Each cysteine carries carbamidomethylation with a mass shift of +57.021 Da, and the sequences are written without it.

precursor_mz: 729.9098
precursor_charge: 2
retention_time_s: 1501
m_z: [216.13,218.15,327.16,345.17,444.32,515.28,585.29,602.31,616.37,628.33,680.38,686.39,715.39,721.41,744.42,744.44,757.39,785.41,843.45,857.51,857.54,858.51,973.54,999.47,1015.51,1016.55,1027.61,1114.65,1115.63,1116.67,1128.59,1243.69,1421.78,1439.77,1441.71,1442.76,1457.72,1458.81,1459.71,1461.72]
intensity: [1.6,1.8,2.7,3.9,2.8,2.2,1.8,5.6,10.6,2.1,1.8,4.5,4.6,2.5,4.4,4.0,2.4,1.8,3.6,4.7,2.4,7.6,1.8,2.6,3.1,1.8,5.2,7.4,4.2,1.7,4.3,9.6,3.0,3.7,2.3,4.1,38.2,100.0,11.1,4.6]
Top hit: SKESGIIQGDLIAK (confidence 99%)
Elemental formula: C63H111N17O22 | Theoretical neutral mass: 1457.8090 Da | Precursor mass error: -2.7 ppm | Explained intensity: 64% | Backbone bonds with an ion: 10 of 13 | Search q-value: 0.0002 | Measured neutral mass: 1457.805 Da | Termini: one end was not made by the enzyme | Order not fixed by the main ion series: G5-I6, G9-D10, A13-K14
Peak assignments:
216.13	b2
218.15	y2
327.16	b3-H2O
345.17	b3
444.32	y4
585.29	b6-NH3
602.31	b6
616.37	y6
686.39	y13(2+)
715.39	b7
721.41	precursor-NH3(2+)
744.42	y7
843.45	b8
857.51	y8
1015.51	b10
1027.61	y10
1114.65	y11
1128.59	b11
1243.69	y12
1458.81	precursor

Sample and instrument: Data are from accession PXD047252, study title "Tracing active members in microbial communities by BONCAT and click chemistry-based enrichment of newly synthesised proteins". The study covers Saccharomyces cerevisiae and Escherichia coli str. K-12 substr. W3110. Experimental condition: extract: newly synthesised protein eluate (amino acid-blocked streptavidin beads). Digestion protease: trypsin. Spectrometer: Bruker Daltonics timsTOF series.